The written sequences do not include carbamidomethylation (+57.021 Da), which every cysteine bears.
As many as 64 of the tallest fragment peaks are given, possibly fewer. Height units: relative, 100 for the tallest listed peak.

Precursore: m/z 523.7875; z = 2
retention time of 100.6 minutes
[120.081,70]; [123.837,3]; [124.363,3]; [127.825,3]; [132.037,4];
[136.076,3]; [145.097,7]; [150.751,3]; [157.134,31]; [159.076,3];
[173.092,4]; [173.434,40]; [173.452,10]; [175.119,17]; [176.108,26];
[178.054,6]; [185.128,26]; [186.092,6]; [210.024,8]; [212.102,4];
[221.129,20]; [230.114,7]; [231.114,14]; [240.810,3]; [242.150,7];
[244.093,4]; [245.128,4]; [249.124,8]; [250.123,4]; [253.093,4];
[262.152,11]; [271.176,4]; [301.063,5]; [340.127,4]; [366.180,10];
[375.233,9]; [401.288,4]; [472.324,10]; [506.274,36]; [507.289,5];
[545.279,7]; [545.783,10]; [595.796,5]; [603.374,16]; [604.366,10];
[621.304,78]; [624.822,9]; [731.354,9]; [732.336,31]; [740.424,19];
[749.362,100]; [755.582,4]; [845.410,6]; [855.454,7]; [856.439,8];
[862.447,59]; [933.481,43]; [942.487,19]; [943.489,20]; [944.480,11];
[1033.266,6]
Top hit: LAIQDMISR (prob. 99%)
Monoisotopic mass: 1045.5590 Da
Precursor error: +1.4 ppm
Bond coverage: 8 of 8
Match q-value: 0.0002
Taxon: Mus musculus
Observed mass: 1045.560 Da
Stretches of unproven order: none
Assignments: 157.134 (a(2)) | 175.119 (y(1)) | 185.128 (b(2)) | 242.150 (int. IQ) | 244.093 (int. QD) | 245.128 (y(2)-NH3) | 262.152 (y(2)) | 366.180 (y(6)-H2O^2+) | 375.233 (y(3)) | 506.274 (y(4)) | 621.304 (y(5)) | 731.354 (y(6)-H2O) | 732.336 (y(6)-NH3) | 749.362 (y(6)) | 862.447 (y(7)) | 933.481 (y(8))
Probably mixed in: FTAGTFSDHMALLR (3+), giving 249.124 (b(2)) | 401.288 (y(3)) | 472.324 (y(4)) | 740.424 (y(6)) | 855.454 (y(7)) | 942.487 (y(8))

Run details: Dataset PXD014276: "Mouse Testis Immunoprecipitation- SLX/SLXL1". The sample originates from Mus musculus. Conditions of this sample: material: testis lysate; treatment: SLX/SLXL1 antibody immunoprecipitation. The proteins had been digested by trypsin. Fragmentation by HCD.